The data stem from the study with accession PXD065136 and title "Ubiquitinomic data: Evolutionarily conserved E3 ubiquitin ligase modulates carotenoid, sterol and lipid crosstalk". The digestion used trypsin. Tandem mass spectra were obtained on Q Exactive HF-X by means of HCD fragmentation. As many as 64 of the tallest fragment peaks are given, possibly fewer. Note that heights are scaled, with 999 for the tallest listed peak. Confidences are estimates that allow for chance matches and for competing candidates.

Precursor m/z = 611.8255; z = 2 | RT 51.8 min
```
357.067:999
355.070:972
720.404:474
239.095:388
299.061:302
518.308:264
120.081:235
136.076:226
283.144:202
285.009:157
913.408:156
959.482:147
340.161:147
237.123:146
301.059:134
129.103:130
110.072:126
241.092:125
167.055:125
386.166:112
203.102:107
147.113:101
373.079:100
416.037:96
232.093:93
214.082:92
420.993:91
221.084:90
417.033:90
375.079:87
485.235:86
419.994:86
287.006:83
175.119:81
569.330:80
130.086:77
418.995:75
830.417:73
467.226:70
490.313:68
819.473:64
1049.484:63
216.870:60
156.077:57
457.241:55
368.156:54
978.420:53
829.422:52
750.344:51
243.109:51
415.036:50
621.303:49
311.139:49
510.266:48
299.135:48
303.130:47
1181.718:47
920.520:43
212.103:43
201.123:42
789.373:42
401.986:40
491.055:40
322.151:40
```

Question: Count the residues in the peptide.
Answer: A total of 13 residues.

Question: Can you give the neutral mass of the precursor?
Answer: Result 1221.636 Da; calc: (m/z − 1.00728) × 2.

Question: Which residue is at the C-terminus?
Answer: Serine [S].

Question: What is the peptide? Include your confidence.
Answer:
* SSGATVPIGIHPS 0.99

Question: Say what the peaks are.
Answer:
- 110.07: Imm-H
- 203.10: y2
- 214.08: b3-18
- 232.09: b3
- 303.13: b4
- 322.15: y3-18
- 340.16: y3
- 386.17: b5-18
- 485.24: b6-18
- 510.27: y5
- 720.40: y7
- 819.47: y8
- 920.52: y9